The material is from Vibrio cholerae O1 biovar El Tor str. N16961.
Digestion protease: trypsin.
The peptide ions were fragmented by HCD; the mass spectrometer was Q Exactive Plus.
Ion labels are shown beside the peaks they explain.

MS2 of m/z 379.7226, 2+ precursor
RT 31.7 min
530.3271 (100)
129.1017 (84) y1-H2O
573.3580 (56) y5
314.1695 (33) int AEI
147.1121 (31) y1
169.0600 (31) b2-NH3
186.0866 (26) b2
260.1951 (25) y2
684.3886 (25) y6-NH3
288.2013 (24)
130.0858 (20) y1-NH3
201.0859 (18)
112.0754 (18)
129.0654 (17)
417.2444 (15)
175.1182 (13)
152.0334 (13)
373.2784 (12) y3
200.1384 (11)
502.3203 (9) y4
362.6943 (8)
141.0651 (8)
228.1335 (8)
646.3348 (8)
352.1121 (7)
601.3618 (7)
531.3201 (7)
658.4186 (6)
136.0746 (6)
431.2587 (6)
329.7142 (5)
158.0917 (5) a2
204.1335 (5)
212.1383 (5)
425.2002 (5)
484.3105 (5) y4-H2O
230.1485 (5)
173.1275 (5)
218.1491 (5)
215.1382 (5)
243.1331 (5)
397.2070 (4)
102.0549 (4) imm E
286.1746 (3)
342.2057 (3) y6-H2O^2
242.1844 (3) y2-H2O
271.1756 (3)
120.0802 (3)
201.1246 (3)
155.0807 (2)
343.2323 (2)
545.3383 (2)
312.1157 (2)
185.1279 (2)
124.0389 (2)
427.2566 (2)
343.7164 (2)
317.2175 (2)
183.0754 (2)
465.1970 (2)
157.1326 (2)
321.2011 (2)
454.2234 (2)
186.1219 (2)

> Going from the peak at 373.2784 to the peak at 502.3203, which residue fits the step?
Between the peaks lies a gap of 129.0419, matching glutamate (E), for which the residue mass is 129.0426.

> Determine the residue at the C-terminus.
The residue is lysine (K).

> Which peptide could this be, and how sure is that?
GQAEIIK
Posterior probability: 0.99

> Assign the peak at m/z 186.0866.
The m/z 186.0866 peak is b2, meaning the first 2 residues (GQ), charge 1+.

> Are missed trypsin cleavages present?
Missed cleavages: none.